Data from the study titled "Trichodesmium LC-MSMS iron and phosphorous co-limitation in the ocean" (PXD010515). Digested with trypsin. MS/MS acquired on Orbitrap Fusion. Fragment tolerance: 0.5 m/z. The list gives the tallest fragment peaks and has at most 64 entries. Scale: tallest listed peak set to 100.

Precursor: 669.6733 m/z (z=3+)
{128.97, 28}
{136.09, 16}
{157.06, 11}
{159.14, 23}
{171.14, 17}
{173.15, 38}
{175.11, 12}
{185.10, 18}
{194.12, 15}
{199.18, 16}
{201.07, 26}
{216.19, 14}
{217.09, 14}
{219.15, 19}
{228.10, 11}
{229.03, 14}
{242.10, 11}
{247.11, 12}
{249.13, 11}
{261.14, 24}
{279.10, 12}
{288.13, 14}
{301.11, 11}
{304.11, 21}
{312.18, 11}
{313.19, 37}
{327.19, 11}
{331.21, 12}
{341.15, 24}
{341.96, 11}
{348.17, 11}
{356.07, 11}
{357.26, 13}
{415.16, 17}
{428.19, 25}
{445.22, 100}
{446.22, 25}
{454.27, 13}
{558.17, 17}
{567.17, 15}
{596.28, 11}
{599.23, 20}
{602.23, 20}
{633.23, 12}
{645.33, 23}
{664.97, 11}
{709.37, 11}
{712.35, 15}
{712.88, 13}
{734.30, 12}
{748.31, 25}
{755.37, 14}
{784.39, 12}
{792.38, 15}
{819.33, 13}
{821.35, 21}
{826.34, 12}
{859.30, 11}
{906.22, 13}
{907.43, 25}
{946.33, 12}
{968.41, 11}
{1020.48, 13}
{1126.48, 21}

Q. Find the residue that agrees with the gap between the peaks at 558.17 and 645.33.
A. Spacing 87.16 -> serine (S), residue mass 87.03.

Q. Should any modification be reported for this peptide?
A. No, none to report.

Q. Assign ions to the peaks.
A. 261.14 is y2 +KN; 348.17 is y3 +S; 445.22 is y4 +P; 558.17 is y5 +L; 645.33 is y6 +S; 792.38 is y7 +F; 907.43 is y8 +D; 454.27 is y8++; 1020.48 is y9 +L; 201.07 is b2 +TV; 602.23 is b6; 859.30 is b9 +VAS; 428.19 is y4-NH3; 312.18 is b3-H2O; 755.37 is b8-NH3; 599.23 is b12-H2O++; 821.35 is b16-H2O++; 173.15 is a2; 446.22 is y4 iso1

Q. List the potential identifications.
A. TVEANSVASQLDFSLPSKN
Confidence in the match: confident
Lower-ranked matches: none

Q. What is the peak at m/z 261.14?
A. The identity of the m/z 261.14 peak is y2: the last 2 residues (KN), charge 1+.

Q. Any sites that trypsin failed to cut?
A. The chain stayed uncut after K18, which makes 1.